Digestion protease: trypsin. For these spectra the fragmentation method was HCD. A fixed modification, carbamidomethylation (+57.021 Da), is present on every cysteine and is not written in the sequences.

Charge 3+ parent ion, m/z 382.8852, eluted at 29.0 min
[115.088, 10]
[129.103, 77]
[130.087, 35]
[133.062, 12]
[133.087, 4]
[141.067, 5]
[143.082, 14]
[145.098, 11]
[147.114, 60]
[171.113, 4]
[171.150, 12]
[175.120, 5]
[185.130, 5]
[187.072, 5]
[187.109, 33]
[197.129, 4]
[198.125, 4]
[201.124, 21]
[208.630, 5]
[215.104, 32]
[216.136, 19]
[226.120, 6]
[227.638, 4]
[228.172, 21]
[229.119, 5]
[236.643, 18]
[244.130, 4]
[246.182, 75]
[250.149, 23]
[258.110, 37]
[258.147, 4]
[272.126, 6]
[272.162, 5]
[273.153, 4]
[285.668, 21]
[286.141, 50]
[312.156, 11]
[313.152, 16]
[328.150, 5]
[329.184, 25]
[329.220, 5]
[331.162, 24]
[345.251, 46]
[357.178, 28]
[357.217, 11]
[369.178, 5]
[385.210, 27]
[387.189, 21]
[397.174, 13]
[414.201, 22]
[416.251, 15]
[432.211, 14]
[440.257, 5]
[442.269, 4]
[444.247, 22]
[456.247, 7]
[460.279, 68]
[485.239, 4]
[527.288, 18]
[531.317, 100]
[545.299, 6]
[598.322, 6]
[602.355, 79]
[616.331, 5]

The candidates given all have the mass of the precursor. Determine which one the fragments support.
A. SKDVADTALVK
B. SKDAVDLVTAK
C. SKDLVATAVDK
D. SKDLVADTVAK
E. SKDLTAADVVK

SKDLTAADVVK, listed as E. Matched b and y ions: 4 for A, 3 for B, 5 for C, 5 for D and 12 for E.

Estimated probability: 0.99
Annotated peaks: 531.317 y5, 602.355 y6, 129.103 y1-H2O, 246.182 y2, 460.279 y4, 147.114 y1, 286.141 int(ADV), 345.251 y3, 258.110 int(AAD), 130.087 y1-NH3, 187.109 int(DV-CO), 215.104 int(DV), 357.178 int(AADV), 385.210 int(ADVV), 331.162 b3, 444.247 b4, 228.172 y2-H2O, 201.124 int(DL-CO), 216.136 b2, 527.288 b5-H2O, 313.152 b3-H2O, 416.251 a4, 143.082 int(AA), 357.217 int(KDL), 115.088 int(AA-CO), 598.322 b6-H2O, 545.299 b5, 229.119 int(DL), 187.072 int(AD), 616.331 b6, 273.153 b5++, 198.125 b2-H2O, 442.269 y4-H2O, 244.130 int(KD)